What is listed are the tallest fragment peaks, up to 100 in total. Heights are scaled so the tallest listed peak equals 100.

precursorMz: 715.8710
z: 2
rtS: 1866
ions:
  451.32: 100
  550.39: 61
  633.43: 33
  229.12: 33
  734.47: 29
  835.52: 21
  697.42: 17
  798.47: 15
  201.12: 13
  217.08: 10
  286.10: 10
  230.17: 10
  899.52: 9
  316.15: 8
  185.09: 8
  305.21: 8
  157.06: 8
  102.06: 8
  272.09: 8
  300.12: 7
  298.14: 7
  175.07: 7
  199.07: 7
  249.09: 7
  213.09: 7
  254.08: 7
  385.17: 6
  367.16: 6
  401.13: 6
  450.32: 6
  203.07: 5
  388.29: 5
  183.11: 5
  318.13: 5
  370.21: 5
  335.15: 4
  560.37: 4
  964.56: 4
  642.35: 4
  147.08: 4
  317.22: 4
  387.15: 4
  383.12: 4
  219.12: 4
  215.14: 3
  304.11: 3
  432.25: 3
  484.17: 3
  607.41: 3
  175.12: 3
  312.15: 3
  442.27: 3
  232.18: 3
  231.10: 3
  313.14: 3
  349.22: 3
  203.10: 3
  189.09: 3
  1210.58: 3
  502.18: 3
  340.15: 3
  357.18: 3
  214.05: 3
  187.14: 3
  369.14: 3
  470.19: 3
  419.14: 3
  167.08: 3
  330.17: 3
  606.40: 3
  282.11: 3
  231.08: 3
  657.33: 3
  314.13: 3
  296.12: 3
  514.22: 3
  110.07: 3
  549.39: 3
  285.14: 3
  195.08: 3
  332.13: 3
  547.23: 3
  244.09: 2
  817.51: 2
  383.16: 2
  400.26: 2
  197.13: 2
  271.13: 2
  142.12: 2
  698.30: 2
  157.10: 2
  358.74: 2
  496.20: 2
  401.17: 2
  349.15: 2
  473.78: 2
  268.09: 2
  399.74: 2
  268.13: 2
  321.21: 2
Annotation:
  451.32 y1 +K[TMTpro]
  550.39 y2 +V
  697.42 y3 +M[Oxidation]
  798.47 y4 +T
  899.52 y5 +T
  229.12 b2 +LD
  316.15 b3 +S
  633.43 y3-CH4SO
  734.47 y4-CH4SO
  835.52 y5-CH4SO
  964.56 y6-CH4SO
  298.14 b3-H2O
  385.17 b4-H2O
  514.22 b5-H2O
  201.12 a2
  286.10 internal SSE-H2O
  300.12 internal SET-H2O
  304.11 internal SSE
  318.13 internal SET
  419.14 internal DSSE
  102.06 imm E
  305.21 cleaved tag
Ranked matches:
- LDSSETTM[Oxidation]VK[TMTpro], probability 99%
Calculated monoisotopic mass: 1429.7295 Da
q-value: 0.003
Protein: SUMO-activating enzyme subunit 1 (SAE1, Q9UBE0)
Residues whose order the peaks leave open: L1-D2, S4-E5

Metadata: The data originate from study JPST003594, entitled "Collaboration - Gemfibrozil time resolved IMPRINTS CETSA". Sample from Homo sapiens. Protease: trypsin. Mass spectrometer: Q Exactive. Fragmentation method: HCD.